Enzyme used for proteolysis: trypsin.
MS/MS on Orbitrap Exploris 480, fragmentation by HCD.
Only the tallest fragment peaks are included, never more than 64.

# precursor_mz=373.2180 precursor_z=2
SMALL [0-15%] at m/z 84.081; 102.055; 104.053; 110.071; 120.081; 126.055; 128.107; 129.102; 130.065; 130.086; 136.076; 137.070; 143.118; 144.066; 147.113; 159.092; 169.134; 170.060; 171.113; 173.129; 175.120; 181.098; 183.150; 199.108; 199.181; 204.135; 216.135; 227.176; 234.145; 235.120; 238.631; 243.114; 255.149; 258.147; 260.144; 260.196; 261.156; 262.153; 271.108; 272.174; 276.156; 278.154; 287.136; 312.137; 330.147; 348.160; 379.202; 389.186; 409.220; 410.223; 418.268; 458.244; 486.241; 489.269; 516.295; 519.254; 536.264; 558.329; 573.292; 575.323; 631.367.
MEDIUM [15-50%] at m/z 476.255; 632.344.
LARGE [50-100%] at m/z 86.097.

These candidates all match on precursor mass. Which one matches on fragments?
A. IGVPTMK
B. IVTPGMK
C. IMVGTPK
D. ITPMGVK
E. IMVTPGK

A = IGVPTMK.

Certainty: 0.99
Identified fragments:
L/I immonium	86.097
y4	476.255
y6	632.344
b2	171.113
y2	278.154
y1	147.113
y1-H2O	129.102
y4-H2O	458.244
K-NH3 immonium	84.081
internal PT	199.108
y3	379.202
y1-NH3	130.086
internal PT-H2O	181.098
internal PTM-H2O	312.137
y5	575.323
a2	143.118
M immonium	104.053
internal PTM	330.147
y4^2	238.631
y2-H2O	260.144